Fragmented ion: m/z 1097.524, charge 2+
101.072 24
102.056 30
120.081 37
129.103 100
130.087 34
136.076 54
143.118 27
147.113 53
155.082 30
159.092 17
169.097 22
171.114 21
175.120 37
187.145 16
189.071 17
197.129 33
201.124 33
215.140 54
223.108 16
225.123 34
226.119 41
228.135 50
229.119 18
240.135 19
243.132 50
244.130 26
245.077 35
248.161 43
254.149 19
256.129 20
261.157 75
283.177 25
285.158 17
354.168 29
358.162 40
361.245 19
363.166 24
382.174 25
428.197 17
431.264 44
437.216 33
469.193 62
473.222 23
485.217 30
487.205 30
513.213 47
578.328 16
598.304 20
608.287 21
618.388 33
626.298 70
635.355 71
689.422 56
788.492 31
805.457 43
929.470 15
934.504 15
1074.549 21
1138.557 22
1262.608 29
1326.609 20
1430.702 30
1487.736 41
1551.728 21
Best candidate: GIGMGNIGPAGMGM[Oxidation]EGIGFGINK
Est. probability: 95%
Also possible: GIGMGNIGPAGM[Oxidation]GMEGIGFGINK (5%)
The doubt is over which residue is modified.
PTMs: oxidation on M14
Elemental formula: C93H152N26O29S3
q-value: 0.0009
Protein: Heterogeneous nuclear ribonucleoprotein M (HNRNPM, P52272)
Position in protein: 323-345
Precursor neutral mass: 2193.033 Da
Annotation for the leading candidate: imm. E = 102.056, imm. F = 120.081, y_1-H2O+ = 129.103, y_1-NH3+ = 130.087, a_2+ = 143.118, y_1+ = 147.113, b_2+ = 171.114, int GPA = 226.119, b_3+ = 228.135, y_2-NH3+ = 244.130, y_2+ = 261.157, int GNI = 285.158, y_4+ = 431.264, b_6-NH3+ = 513.213, y_5+ = 578.328, b_7-NH3+ = 626.298, y_6+ = 635.355, y_8+ = 805.457, y_9+ = 934.504, y_11+ = 1138.557, y_13+ = 1326.609, y_16-CH4SO+ = 1487.736, y_16+ = 1551.728

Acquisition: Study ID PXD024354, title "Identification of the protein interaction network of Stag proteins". The sample analysed here came from Homo sapiens. Proteolytic enzyme: trypsin. Spectra from Q Exactive. Multiply charged fragments may be listed at their singly charged m/z, since the data were charge-deconvoluted.